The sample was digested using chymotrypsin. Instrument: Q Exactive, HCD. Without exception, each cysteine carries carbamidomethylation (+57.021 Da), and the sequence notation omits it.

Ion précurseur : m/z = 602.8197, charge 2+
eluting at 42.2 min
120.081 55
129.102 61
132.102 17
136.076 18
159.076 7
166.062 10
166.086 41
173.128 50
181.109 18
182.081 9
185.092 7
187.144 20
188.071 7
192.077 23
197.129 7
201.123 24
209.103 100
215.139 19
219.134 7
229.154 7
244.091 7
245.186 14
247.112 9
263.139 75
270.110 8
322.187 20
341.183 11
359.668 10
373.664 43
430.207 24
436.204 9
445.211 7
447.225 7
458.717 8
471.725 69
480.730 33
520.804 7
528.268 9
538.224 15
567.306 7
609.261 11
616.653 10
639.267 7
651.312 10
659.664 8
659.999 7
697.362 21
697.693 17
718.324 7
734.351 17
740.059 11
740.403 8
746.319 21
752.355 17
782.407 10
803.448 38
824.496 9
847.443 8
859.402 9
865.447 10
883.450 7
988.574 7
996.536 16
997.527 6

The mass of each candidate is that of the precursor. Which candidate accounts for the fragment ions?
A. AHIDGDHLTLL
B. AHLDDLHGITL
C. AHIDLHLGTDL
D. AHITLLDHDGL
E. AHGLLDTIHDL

Answer A: AHIDGDHLTLL. Matching b and y ions: 13 for A, 8 for B, 6 for C, 7 for D and 4 for E.

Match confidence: 99%
Peak identities:
209.103: b2
471.725: b9-H2O 2+
373.664: b7 2+
480.730: b9 2+
430.207: b8 2+
746.319: b7
322.187: b3
181.109: a2
132.102: y1
996.536: y9
245.186: y2
609.261: b6
865.447: y8-H2O
859.402: b8
528.268: b10-H2O 2+
883.450: y8
567.306: y10 2+
718.324: a7